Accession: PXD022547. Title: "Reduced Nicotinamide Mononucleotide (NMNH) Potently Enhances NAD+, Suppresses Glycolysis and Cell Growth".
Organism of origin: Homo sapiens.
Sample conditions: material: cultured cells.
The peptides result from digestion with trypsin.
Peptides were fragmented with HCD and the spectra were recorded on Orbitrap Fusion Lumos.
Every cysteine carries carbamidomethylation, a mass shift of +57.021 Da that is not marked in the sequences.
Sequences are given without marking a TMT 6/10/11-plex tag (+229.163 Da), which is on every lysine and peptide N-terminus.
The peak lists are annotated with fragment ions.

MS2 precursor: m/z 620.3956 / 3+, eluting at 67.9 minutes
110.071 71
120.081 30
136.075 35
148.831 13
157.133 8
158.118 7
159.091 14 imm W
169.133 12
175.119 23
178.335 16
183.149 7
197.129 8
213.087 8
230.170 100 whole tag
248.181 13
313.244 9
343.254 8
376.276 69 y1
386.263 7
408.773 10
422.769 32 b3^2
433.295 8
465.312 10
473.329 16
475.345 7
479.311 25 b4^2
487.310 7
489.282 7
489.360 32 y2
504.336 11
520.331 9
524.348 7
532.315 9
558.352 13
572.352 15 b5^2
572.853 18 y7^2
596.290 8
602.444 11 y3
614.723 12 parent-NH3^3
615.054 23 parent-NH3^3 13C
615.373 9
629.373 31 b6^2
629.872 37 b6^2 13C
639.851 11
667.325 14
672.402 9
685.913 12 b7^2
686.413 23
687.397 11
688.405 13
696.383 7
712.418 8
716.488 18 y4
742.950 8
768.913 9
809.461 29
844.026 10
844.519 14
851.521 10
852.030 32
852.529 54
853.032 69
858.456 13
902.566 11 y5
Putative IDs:
1. QKELWNLLK: 0.99
Modified residues: only the fixed ones | Theoretical neutral mass: 1858.1649 Da | Mass error: +0.0 ppm | Matched intensity: 38% | Cleavages seen: 7 of 8 | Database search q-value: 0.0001 | Protein match: Inhibitor of nuclear factor kappa-B kinase subunit beta (IKBKB, O14920) | Taxon: Homo sapiens | Precursor neutral mass: 1858.165 Da | Order taken from the database: Q1-K2